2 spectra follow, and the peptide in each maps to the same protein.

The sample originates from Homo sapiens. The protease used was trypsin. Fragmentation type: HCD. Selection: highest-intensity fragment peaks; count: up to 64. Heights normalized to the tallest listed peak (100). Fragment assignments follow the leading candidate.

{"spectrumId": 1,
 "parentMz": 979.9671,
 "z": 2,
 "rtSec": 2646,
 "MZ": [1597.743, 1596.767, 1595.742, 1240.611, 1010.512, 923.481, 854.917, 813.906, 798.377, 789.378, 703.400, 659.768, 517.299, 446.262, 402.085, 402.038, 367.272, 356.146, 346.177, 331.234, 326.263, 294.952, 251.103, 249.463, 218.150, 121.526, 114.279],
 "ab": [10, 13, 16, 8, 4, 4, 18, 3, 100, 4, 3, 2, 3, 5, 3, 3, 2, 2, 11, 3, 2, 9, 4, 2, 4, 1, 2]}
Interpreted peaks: 218.150 (y2); 251.103 (b2); 331.234 (y3); 346.177 (b3-H2O); 356.146 (int. PEE); 446.262 (y4); 517.299 (y5); 703.400 (y7); 789.378 (y15-H2O^2+); 798.377 (y15^2+); 854.917 (y16^2+); 923.481 (y9); 1010.512 (y10); 1240.611 (y12); 1595.742 (y15)
Candidate: YSIPEETESGYSVAN[Deamidated]LAK
Assignment confidence: confident, 99%

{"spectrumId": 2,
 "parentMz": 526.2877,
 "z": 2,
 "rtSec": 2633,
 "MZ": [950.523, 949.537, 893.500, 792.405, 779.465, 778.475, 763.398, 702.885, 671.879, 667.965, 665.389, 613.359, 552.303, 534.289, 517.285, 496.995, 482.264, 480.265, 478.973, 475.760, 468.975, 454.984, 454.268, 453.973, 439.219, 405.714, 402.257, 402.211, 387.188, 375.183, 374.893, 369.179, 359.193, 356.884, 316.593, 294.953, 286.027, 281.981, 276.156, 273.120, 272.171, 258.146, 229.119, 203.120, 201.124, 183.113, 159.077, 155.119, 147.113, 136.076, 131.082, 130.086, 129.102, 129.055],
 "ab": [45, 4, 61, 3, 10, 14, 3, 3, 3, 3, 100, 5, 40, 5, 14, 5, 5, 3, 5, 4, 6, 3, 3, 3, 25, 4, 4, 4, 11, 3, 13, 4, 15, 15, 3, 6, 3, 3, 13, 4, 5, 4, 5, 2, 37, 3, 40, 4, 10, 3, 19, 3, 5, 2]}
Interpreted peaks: 129.102 (y1-H2O); 130.086 (y1-NH3); 131.082 (a2); 136.076 (imm. Y); 147.113 (y1); 159.077 (b2); 201.124 (int. N[Deamidated]L-CO); 229.119 (int. N[Deamidated]L); 258.146 (y2-H2O); 276.156 (y2); 359.193 (a4); 369.179 (b4-H2O); 387.188 (b4); 439.219 (y3); 475.760 (y8^2+); 482.264 (b5-H2O); 517.285 (parent-H2O^2+); 534.289 (y4-H2O); 552.303 (y4); 613.359 (b6); 665.389 (y5); 778.475 (y6); 893.500 (y7); 950.523 (y8)
Candidate: TGN[Deamidated]LLLYEK
Assignment confidence: confident, 99%

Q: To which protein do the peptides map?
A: Protocadherin beta-5 (PCDHB5, Q9Y5E4).

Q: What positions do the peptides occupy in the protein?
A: YSIPEETESGYSVANLAK (33-50), TGNLLLYEK (81-89).

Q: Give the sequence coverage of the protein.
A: 27 of 795 residues; coverage 3%.